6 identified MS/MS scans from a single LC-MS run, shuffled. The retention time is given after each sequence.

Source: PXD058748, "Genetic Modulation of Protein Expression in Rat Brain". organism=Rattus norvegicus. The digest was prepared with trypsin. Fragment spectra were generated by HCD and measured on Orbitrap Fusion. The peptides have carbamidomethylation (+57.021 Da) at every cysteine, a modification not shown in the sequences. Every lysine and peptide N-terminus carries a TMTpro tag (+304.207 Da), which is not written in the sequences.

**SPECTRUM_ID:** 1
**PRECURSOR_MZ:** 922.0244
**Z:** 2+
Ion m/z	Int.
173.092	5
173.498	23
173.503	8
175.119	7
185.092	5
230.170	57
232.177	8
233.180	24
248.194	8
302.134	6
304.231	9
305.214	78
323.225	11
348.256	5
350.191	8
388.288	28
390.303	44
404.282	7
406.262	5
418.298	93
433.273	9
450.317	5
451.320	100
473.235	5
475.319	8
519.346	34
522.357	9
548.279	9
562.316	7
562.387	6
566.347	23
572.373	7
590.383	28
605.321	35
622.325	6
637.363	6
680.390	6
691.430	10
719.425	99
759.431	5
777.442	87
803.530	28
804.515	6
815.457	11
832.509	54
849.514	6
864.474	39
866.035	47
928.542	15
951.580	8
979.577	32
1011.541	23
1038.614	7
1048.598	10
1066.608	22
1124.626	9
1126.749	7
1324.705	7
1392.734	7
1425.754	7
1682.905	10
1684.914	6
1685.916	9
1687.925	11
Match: ITAEIFSPNDK, 99%
Annotation: {"451.320": "y1", "719.425": "b4", "418.298": "b1", "777.442": "y4", "305.214": "intact tag", "832.509": "b5", "390.303": "a1", "864.474": "y5", "519.346": "b2", "979.577": "b6", "590.383": "b3", "566.347": "y2", "1011.541": "y6", "1066.608": "b7", "1048.598": "b7-H2O", "691.430": "a4", "1124.626": "y7", "951.580": "a6", "1392.734": "b10", "1324.705": "y9", "572.373": "b3-H2O", "1425.754": "y10", "1038.614": "a7", "302.134": "internal-TAE", "804.515": "a5", "562.387": "a3", "680.390": "y3", "173.092": "internal-TA", "185.092": "internal-SP", "759.431": "y4-H2O"}
RT: 74.2 min

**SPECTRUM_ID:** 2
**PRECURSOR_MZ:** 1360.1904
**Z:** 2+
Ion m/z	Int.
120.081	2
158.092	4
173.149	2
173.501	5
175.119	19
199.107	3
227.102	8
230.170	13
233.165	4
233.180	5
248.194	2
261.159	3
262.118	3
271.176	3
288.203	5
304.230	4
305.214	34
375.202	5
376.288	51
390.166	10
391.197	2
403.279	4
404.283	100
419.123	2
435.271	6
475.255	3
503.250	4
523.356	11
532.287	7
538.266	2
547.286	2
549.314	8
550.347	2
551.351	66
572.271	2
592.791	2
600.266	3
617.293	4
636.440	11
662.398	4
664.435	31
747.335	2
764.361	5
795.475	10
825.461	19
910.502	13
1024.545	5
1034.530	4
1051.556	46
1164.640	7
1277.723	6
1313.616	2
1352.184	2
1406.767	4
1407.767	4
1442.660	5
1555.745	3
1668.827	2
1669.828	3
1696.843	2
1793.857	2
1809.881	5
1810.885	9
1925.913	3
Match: VFIMDNCEELIPEYLNFIR, 99%
Annotation: {"404.283": "b1", "551.351": "b2", "376.288": "a1", "1051.556": "y8", "305.214": "intact tag", "664.435": "b3", "825.461": "y6", "175.119": "y1", "910.502": "b5", "523.356": "a2", "636.440": "a3", "390.166": "internal-PEY", "795.475": "b4", "1810.885": "y14 M+1", "227.102": "internal-PE", "549.314": "y4", "1164.640": "y9", "532.287": "y4-NH3", "1277.723": "y10", "435.271": "y3", "1442.660": "b9", "1024.545": "b6", "288.203": "y2", "764.361": "internal-PEYLNF", "1809.881": "y14", "375.202": "internal-LNF", "1407.767": "y11 M+1", "662.398": "y5", "1406.767": "y11", "1034.530": "y8-NH3", "233.165": "internal-FI-CO", "503.250": "internal-IPEY", "158.092": "y1-NH3", "617.293": "internal-PEYLN", "1555.745": "b10", "271.176": "y2-NH3", "261.159": "internal-FI", "199.107": "internal-PE-CO", "262.118": "internal-NF", "1669.828": "b11 M+1", "419.123": "internal-CEE", "120.081": "imm. F", "391.197": "internal-YLN", "1313.616": "b8", "1668.827": "b11", "538.266": "internal-YLNF"}
RT: 100.1 min

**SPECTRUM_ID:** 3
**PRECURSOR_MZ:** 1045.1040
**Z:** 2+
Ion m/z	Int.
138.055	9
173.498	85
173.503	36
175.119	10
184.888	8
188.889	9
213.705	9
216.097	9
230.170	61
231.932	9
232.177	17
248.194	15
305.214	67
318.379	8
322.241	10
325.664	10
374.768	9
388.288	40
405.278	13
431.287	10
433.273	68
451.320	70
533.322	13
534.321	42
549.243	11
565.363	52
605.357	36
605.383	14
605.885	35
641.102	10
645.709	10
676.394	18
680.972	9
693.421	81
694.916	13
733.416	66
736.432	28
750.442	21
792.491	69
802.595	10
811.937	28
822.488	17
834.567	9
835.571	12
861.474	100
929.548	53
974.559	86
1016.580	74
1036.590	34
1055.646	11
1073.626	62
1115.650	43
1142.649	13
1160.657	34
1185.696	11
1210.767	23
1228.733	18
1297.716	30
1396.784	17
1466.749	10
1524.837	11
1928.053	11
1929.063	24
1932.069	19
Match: QTAQQIVSHVQNK, 99%
Annotation: {"861.474": "b5", "974.559": "b6", "693.421": "y3", "1016.580": "y6", "451.320": "y1", "792.491": "y4", "433.273": "b1", "305.214": "intact tag", "733.416": "b4", "1073.626": "b7", "929.548": "y5", "565.363": "y2", "1115.650": "y7", "534.321": "b2", "605.357": "b3", "1036.590": "prec-NH3++", "1160.657": "b8", "1297.716": "b9", "676.394": "y3-NH3", "1228.733": "y8", "1396.784": "b10", "405.278": "a1", "1142.649": "b8-H2O", "1524.837": "b11"}
RT: 42.4 min

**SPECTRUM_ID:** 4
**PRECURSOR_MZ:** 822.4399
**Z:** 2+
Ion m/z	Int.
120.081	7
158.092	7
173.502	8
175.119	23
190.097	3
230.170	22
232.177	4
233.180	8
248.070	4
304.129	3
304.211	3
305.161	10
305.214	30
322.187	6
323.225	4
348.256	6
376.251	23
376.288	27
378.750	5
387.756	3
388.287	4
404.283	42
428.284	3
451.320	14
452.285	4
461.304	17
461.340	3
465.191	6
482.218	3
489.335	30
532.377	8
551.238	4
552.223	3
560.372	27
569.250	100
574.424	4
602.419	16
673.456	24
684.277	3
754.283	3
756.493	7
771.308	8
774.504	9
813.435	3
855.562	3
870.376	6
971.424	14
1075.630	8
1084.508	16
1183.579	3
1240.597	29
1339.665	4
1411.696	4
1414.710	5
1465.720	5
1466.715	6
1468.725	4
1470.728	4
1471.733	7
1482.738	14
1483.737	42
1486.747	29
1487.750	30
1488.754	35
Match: VGVLTVSDSCFR, 99%
Annotation: {"569.250": "y4", "404.283": "b1", "305.214": "intact tag", "1240.597": "y11", "560.372": "b3", "376.288": "a1", "673.456": "b4", "175.119": "y1", "461.304": "b2", "1084.508": "y9", "971.424": "y8", "305.161": "y2-NH3", "774.504": "b5", "771.308": "y6", "532.377": "a3", "1075.630": "b8", "158.092": "y1-NH3", "120.081": "imm. F", "756.493": "b5-H2O", "322.187": "y2", "465.191": "y3-NH3", "870.376": "y7", "551.238": "y4-H2O", "248.070": "internal-SC", "552.223": "y4-NH3", "813.435": "prec-H2O++", "855.562": "b6-H2O", "754.283": "y6-NH3", "684.277": "y5", "1183.579": "y10", "482.218": "y3"}
RT: 65.9 min

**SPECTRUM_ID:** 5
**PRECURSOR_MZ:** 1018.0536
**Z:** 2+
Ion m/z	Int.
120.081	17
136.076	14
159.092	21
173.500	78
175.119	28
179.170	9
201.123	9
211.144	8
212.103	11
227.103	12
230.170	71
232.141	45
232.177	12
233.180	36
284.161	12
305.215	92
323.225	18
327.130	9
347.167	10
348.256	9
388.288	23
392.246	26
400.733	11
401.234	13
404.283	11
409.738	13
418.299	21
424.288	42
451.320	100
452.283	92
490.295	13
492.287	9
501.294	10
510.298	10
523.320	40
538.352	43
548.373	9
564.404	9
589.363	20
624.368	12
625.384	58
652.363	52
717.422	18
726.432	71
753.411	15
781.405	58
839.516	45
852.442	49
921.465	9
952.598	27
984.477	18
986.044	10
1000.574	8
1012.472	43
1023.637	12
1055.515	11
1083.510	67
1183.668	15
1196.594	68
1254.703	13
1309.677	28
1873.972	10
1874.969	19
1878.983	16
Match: FAEEACALLTSSK, 99%
Annotation: {"451.320": "y1", "305.215": "intact tag", "452.283": "b1", "726.432": "y4", "1196.594": "b8", "1083.510": "b7", "781.405": "b4", "625.384": "y3", "652.363": "b3", "852.442": "b5", "839.516": "y5", "538.352": "y2", "1012.472": "b6", "424.288": "a1", "523.320": "b2", "1309.677": "b9", "952.598": "y6", "984.477": "a6", "120.081": "imm. F", "1183.668": "y8", "753.411": "a4", "1254.703": "y9", "1023.637": "y7", "624.368": "a3", "1055.515": "a7"}
RT: 91.5 min

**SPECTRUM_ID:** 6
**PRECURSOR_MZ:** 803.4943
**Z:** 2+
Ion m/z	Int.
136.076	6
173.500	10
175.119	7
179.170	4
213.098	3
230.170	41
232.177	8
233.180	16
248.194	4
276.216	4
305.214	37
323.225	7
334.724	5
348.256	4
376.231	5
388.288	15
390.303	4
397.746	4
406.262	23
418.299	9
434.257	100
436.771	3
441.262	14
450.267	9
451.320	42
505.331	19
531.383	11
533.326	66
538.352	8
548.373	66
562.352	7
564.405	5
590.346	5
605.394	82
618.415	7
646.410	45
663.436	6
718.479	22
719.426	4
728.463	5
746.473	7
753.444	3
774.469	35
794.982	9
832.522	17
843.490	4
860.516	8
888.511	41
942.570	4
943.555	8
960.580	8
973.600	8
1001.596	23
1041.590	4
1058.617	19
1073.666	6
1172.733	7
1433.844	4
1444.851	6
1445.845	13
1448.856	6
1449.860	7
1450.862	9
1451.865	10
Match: EVLQNLGPK, 99%
Annotation: {"434.257": "b1", "605.394": "y3", "533.326": "b2", "548.373": "y2", "646.410": "b3", "451.320": "y1", "888.511": "b5", "305.214": "intact tag", "774.469": "b4", "1001.596": "b6", "406.262": "a1", "718.479": "y4", "505.331": "a2", "1058.617": "b7", "832.522": "y5", "794.982": "prec-NH3++", "973.600": "a6", "860.516": "a5", "960.580": "y6", "943.555": "y6-NH3", "746.473": "a4", "618.415": "a3", "1172.733": "y8", "1073.666": "y7", "1041.590": "b7-NH3"}
RT: 55.7 min